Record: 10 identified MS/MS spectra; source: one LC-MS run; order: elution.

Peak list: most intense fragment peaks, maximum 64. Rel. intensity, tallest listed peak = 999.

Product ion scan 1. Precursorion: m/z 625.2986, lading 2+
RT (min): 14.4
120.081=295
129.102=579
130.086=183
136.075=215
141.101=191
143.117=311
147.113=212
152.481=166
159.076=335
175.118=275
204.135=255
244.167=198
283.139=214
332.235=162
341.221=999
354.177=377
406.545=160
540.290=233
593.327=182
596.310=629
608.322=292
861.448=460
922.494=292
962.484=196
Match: TGETSENVEVGK
Confidence: 90%
Close rivals: nothing close
Theoretical neutral mass: 1248.5834 Da | Observed mass: 1248.583 Da | Residues whose order the peaks leave open: T1-G2, S5-V10
Fragment matches:
y1-18 129.102
y1-17 130.086
y1 147.113
b2 159.076
y2 204.135
y8 861.448
y9 962.484

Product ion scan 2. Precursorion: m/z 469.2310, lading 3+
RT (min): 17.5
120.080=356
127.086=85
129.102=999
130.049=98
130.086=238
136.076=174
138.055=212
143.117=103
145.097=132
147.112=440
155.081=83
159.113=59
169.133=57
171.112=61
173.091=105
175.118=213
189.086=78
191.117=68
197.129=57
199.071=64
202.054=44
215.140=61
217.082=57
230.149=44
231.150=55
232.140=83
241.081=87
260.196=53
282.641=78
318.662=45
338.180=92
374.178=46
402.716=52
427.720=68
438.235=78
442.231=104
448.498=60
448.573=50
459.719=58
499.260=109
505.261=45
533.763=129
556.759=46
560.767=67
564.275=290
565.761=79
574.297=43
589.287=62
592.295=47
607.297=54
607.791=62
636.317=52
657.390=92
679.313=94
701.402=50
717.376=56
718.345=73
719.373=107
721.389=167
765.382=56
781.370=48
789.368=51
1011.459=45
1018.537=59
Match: KFPDHGETLSM[+15.9949]K
Confidence: 90%
Close rivals: nothing close
Theoretical neutral mass: 1404.6708 Da | Observed mass: 1404.671 Da | Residues whose order the peaks leave open: K1-F2, P3-D4, G6-M11
Fragment matches:
Imm-F 120.080
y1-18 129.102
y1-17 130.086
y1 147.112
y2-64 230.149
y8-64^2+ 427.720
y8^2+ 459.719
y10-64^2+ 533.763
y10-18^2+ 556.759
y10^2+ 565.761
b5-18 607.297
y7-64 717.376
y7 781.370

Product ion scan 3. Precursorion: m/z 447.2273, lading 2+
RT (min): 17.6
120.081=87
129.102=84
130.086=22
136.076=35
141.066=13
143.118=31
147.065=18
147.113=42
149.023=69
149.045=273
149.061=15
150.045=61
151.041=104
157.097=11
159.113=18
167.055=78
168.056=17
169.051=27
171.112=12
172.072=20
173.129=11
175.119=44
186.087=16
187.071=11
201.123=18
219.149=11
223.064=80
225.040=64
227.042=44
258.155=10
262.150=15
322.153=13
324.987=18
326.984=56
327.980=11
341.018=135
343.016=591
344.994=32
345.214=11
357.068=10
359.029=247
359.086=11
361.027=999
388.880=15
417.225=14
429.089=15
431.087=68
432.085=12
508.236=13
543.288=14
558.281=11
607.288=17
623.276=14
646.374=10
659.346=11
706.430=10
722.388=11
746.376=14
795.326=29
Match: FSEIGQGR
Confidence: 90%
Close rivals: nothing close
Theoretical neutral mass: 892.4403 Da | Observed mass: 892.440 Da | Residues whose order the peaks leave open: E3-I4, G5-G7
Fragment matches:
Imm-F 120.081
y1 175.119
y4 417.225
y6 659.346
y7 746.376

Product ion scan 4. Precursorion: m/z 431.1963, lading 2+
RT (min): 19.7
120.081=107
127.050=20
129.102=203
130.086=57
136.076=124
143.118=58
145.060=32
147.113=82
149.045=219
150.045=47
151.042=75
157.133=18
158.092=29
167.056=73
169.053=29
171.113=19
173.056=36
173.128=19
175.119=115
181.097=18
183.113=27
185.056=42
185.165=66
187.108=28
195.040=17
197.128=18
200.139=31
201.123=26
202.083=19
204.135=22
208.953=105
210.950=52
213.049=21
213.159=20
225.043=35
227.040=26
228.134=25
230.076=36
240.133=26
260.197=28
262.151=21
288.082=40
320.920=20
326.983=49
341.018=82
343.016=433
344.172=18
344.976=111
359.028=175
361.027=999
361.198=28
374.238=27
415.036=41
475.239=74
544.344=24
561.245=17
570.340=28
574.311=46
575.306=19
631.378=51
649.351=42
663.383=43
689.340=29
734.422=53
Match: DGDVNWR
Confidence: 90%
Close rivals: nothing close
Theoretical neutral mass: 860.3777 Da | Observed mass: 860.378 Da | Residues whose order the peaks leave open: D1-G2
Fragment matches:
a2 145.060
y1-17 158.092
b2 173.056
y1 175.119
b3 288.082
y2-17 344.172
y2 361.198
y3 475.239
y4 574.311
y5 689.340

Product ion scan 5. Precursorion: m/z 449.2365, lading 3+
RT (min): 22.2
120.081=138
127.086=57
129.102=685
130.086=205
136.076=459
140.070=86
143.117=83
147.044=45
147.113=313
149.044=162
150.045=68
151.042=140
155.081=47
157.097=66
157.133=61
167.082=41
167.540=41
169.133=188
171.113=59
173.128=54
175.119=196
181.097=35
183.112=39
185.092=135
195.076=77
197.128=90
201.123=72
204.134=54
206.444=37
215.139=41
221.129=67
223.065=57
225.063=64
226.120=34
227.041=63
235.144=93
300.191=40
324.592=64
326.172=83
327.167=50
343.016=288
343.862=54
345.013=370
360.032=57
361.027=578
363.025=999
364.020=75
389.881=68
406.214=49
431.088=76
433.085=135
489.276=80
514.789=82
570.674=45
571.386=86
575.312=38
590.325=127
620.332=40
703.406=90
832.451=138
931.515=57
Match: ETSPVELTGERK
Confidence: 90%
Close rivals: nothing close
Theoretical neutral mass: 1344.6885 Da | Observed mass: 1344.688 Da | Residues whose order the peaks leave open: E1-S3, G9-R11
Fragment matches:
y1-18 129.102
y1-17 130.086
y1 147.113
y4 489.276
y9^2+ 514.789
y5 590.325
y6 703.406
y7 832.451
y8 931.515

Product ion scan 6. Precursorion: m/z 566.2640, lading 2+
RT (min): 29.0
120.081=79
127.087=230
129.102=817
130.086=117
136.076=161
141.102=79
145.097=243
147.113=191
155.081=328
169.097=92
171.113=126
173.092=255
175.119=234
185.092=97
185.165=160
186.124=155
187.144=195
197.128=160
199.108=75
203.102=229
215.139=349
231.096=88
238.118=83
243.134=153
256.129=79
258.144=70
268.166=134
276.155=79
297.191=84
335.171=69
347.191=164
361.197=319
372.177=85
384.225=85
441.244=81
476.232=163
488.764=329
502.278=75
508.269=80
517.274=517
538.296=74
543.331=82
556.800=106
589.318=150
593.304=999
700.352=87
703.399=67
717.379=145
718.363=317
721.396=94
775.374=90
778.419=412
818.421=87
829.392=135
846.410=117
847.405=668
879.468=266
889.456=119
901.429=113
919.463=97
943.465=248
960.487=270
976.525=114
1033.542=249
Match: TEDYAYEIK
Confidence: 85%
Close rivals: TEDYAYIEK - 5%
Theoretical neutral mass: 1130.5132 Da | Observed mass: 1130.513 Da | Residues whose order the peaks leave open: T1-E2, D3-I8
Fragment matches (best match):
y1-18 129.102
y1-17 130.086
Imm-Y 136.076
y1 147.113
a2 203.102
b2 231.096
y7 901.429

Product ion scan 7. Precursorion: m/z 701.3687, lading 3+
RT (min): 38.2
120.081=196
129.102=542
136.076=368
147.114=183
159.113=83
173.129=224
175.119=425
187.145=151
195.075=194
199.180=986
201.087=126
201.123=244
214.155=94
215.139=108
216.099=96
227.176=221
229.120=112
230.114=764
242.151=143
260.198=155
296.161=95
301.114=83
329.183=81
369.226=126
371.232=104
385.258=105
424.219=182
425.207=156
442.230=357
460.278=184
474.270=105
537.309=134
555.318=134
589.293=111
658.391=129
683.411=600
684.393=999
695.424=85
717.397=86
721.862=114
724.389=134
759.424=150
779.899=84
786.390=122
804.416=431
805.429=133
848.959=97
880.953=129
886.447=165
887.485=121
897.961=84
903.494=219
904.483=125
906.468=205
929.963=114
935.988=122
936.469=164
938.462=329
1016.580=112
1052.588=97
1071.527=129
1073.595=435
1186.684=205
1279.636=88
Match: LIDGQQNM[+15.9949]LGLVSKDEAVR
Confidence: 99%
Close rivals: nothing close
Theoretical neutral mass: 2101.0838 Da | Observed mass: 2101.084 Da | Residues whose order the peaks leave open: G4-Q6, N7-M8, E16-V18
Fragment matches:
y1 175.119
a2 199.180
b2 227.176
y4-17^2+ 229.120
DGQ internal 301.114
y4 474.270
y10^2+ 537.309
y5 589.293
y6 717.397
y13^2+ 724.389
y14-17^2+ 779.899
y7 804.416
y16-64^2+ 848.959
y16^2+ 880.953
y8-17 886.447
y8 903.494
y17-64^2+ 906.468
y17-17^2+ 929.963
y17^2+ 938.462
y9 1016.580
y10 1073.595
y11 1186.684

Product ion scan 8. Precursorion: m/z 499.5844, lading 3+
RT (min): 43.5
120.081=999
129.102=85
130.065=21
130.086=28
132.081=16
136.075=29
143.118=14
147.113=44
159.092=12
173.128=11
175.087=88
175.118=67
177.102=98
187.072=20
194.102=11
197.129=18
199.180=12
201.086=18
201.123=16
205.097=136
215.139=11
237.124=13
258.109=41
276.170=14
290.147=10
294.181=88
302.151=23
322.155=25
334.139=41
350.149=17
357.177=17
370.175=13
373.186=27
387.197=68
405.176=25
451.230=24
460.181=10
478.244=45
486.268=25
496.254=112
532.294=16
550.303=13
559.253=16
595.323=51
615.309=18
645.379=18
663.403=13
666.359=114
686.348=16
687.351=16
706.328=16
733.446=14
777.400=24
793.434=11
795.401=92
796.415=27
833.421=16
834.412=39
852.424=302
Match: EISKDWSTVFER
Confidence: 90%
Close rivals: nothing close
Theoretical neutral mass: 1495.7307 Da | Observed mass: 1495.731 Da | Residues whose order the peaks leave open: E1-T8, F10-E11
Fragment matches:
Imm-F 120.081
Imm-W 159.092
y1 175.118
a2 215.139
y3 451.230
y4-18 532.294
y4 550.303
Likely also present: QIVHALFAEVPDR (3+), giving y2 290.147, y3 387.197, y4 486.268, y5 615.309, y6 686.348, y7 833.421

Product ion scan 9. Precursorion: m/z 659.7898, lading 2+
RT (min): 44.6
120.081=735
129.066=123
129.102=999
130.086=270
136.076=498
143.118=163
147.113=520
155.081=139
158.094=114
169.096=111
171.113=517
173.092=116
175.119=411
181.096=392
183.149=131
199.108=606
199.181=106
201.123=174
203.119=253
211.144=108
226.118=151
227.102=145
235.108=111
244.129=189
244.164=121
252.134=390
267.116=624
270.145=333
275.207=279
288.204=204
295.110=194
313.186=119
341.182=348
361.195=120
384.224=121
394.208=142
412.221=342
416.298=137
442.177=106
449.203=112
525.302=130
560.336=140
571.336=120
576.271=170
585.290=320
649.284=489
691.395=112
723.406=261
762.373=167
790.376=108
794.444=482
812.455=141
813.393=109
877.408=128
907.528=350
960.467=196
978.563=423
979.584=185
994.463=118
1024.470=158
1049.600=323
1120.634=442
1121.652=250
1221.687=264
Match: M[+15.9949]FFDLPM[+15.9949]EEK
Confidence: 99%
Close rivals: nothing close
Theoretical neutral mass: 1317.5621 Da | Observed mass: 1317.565 Da | Residues whose order the peaks leave open: M1-F2, P6-E9
Fragment matches:
Imm-F 120.081
y1-18 129.102
y1-17 130.086
y1 147.113
a2 267.116
b2 295.110
b3 442.177
y5-64 585.290
y5 649.284
y6 762.373
y7-64 813.393
y7 877.408
y8-64 960.467
y8 1024.470

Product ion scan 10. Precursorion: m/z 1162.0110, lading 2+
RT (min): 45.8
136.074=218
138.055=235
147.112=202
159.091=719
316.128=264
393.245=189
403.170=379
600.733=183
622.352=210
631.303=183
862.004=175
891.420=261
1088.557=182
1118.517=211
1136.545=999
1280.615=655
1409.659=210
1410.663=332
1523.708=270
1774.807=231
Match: FSWESYNEGSPSSNEAGTFVK
Confidence: 90%
Close rivals: nothing close
Theoretical neutral mass: 2322.0077 Da | Observed mass: 2322.007 Da | Residues whose order the peaks leave open: F1-Y6, G9-S10, P11-E15, A16-T18, F19-V20
Fragment matches:
Imm-Y 136.074
y1 147.112
Imm-W 159.091
WE internal 316.128
y3 393.245
b3-18 403.170
y6 622.352
y11 1136.545
y13 1280.615
y14 1409.659
y14 13C 1410.663
y15 1523.708

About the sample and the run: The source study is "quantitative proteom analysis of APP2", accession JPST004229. Sample origin: Arabidopsis thaliana. The proteins underwent trypsin digestion. Mass spectrometer: Orbitrap Exploris 480. Fragmentation method: HCD.